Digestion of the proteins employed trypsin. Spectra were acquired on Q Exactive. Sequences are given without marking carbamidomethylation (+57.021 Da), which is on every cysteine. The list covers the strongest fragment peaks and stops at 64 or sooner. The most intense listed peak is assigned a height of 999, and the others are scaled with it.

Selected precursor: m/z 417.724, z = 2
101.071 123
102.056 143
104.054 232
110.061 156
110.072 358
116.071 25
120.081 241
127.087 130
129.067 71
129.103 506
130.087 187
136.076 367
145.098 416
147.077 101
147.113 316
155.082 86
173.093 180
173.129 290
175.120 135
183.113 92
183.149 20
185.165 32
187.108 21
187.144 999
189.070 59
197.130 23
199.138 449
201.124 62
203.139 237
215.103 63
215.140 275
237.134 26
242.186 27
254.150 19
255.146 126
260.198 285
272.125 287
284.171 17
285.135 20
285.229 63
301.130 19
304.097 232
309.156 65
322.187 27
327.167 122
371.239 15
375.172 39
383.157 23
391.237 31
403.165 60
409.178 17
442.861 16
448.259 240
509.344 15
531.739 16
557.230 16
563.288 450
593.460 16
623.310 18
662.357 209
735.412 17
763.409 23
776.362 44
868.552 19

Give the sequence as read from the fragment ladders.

Precursor: m/z 417.724; charge: 2+; neutral mass: 833.433 Da.

y ladder, starting at 19.018 for water plus a proton, read from the C-terminus:
y1 147.113: +128.095 = K
y2 260.198: +113.085 = L/I
y3 391.237: +131.039 = M
y4 448.259: +57.022 = G
y5 563.288: +115.029 = D
y6 662.357: +99.069 = V
y7 763.409: +101.052 = T
Last y ion to whole peptide (MH+): 71.03 = A

The matching sequence is ATVDGMLK, which has a calculated mass of 833.432 Da. The mass differences alone cannot distinguish L from I.

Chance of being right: 99%
Annotated peaks: y1 (147.113) | y2 (260.198) | y3 (391.237) | y4 (448.259) | y5 (563.288) | y6 (662.357) | y7 (763.409) | b2 (173.093) | y1-H2O (129.103) | y1-NH3 (130.087) | y2-H2O (242.186) | b2-H2O (155.082) | b3-H2O (254.150) | a2 (145.098) | internal VDG (272.125) | internal DGM (304.097) | internal VDGM (403.165) | Imm-M (104.054)